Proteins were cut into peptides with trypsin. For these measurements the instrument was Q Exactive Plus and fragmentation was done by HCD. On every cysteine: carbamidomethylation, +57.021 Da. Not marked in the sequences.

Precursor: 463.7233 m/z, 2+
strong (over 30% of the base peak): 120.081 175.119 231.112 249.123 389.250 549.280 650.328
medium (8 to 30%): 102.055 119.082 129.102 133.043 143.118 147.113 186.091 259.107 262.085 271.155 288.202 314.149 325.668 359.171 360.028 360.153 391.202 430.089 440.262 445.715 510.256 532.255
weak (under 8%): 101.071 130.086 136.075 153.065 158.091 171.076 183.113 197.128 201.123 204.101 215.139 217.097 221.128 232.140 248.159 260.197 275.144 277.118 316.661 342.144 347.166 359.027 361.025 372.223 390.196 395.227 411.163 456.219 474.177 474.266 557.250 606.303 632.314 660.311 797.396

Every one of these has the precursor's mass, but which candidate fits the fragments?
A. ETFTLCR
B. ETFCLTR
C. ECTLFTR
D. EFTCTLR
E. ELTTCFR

It's D: EFTCTLR.

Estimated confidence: high, 99%
What each peak is:
ion	m/z
y1	175.119
y2	288.202
y3	389.250
y4	549.280
y4^2	275.144
y5	650.328
y5^2	325.668
y6	797.396
b2	277.118
y1-NH3	158.091
y3-NH3	372.223
y4-NH3	532.255
y5-H2O	632.314
y5-H2O^2	316.661
y6-H2O^2	390.196
b2-H2O	259.107
b3-H2O	360.153
a1	102.055
a2	249.123
int. TL-H2O	197.128
int. TL	215.139
int. TC	262.085
Imm-F	120.081
Imm-C(cam)	133.043